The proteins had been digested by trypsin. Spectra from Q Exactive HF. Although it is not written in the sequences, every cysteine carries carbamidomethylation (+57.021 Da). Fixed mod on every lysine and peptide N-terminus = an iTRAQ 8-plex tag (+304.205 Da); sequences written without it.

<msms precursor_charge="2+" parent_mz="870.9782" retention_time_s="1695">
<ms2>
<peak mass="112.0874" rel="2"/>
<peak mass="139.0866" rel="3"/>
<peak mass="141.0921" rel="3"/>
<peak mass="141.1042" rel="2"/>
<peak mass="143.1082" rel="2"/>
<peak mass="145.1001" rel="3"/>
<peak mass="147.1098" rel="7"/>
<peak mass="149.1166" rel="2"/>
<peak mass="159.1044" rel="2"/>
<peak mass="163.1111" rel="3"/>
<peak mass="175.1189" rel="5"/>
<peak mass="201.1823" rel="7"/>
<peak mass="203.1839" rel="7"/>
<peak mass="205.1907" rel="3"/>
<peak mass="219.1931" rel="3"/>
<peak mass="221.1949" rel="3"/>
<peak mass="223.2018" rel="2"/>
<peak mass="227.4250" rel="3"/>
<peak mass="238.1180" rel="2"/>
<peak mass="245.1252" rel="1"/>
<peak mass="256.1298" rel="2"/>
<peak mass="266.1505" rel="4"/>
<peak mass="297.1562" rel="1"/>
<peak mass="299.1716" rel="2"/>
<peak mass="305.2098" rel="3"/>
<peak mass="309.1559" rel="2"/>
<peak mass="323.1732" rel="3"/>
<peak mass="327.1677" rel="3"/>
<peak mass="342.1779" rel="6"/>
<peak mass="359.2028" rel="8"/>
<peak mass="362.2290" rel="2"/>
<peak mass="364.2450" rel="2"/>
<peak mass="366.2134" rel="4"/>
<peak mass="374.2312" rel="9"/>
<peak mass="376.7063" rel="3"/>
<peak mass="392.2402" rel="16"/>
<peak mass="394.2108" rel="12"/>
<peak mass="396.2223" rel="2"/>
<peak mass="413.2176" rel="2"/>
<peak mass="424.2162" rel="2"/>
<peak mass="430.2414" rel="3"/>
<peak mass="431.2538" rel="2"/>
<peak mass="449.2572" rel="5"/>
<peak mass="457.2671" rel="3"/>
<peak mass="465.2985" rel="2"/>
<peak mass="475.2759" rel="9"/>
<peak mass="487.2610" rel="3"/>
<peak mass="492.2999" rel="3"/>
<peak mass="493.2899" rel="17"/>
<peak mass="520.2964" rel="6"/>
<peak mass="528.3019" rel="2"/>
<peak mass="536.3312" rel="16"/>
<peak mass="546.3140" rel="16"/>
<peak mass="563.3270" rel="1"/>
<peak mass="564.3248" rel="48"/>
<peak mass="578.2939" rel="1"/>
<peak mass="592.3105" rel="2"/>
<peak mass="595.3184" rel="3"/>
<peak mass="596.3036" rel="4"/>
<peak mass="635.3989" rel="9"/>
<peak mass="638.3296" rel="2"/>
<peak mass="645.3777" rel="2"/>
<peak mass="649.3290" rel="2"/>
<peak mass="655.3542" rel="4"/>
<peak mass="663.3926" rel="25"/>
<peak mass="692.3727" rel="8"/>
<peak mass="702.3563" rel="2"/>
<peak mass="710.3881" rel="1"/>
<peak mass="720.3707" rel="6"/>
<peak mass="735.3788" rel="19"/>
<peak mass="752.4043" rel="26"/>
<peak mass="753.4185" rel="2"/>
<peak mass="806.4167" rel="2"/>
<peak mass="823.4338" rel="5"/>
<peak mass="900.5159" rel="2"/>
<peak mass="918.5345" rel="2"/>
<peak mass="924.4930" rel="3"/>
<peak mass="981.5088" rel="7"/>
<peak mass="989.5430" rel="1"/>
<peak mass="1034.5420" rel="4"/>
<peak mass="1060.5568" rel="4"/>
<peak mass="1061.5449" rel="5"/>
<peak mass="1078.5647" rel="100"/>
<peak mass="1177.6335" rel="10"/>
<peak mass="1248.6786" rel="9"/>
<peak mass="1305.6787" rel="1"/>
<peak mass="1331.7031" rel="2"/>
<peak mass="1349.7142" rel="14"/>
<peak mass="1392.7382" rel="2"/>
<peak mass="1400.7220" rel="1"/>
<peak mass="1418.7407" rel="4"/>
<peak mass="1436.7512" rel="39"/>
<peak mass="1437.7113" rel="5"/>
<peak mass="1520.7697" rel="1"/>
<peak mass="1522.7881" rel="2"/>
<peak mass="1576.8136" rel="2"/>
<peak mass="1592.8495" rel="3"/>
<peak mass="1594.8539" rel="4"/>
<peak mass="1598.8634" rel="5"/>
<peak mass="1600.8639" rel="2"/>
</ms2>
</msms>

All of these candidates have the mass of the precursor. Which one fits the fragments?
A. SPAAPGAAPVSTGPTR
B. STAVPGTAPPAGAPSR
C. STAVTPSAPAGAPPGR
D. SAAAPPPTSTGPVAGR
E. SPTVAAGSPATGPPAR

Final answer: B, STAVPGTAPPAGAPSR. b and y ion matches: 4 for A, 20 for B, 9 for C, 3 for D and 4 for E.

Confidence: 99%
Matched peaks: 112.0874 [Imm-R-NH3]; 175.1189 [y(1)]; 238.1180 [internal PGT-H2O]; 245.1252 [y(2)-NH3]; 256.1298 [internal PGT]; 266.1505 [internal APP]; 297.1562 [internal PAGA]; 305.2098 [cleaved tag]; 323.1732 [internal PPAG]; 327.1677 [internal PGTA]; 342.1779 [y(3)-NH3]; 359.2028 [y(3)]; 364.2450 [a(1)]; 376.7063 [y(8)^2]; 392.2402 [b(1)]; 394.2108 [internal PPAGA]; 413.2176 [y(4)-NH3]; 424.2162 [internal PGTAP]; 430.2414 [y(4)]; 465.2985 [a(2)]; 475.2759 [b(2)-H2O]; 487.2610 [y(5)]; 493.2899 [b(2)]; 536.3312 [a(3)]; 546.3140 [b(3)-H2O]; 564.3248 [b(3)]; 635.3989 [a(4)]; 638.3296 [y(7)-NH3]; 645.3777 [b(4)-H2O]; 655.3542 [y(7)]; 663.3926 [b(4)]; 735.3788 [y(8)-NH3]; 752.4043 [y(8)]; 806.4167 [y(9)-NH3]; 823.4338 [y(9)]; 900.5159 [b(7)-H2O]; 918.5345 [b(7)]; 924.4930 [y(10)]; 981.5088 [y(11)]; 989.5430 [b(8)]; 1060.5568 [y(12)-H2O]; 1061.5449 [y(12)-NH3]; 1078.5647 [y(12)]; 1177.6335 [y(13)]; 1248.6786 [y(14)]; 1331.7031 [y(15)-H2O]; 1349.7142 [y(15)]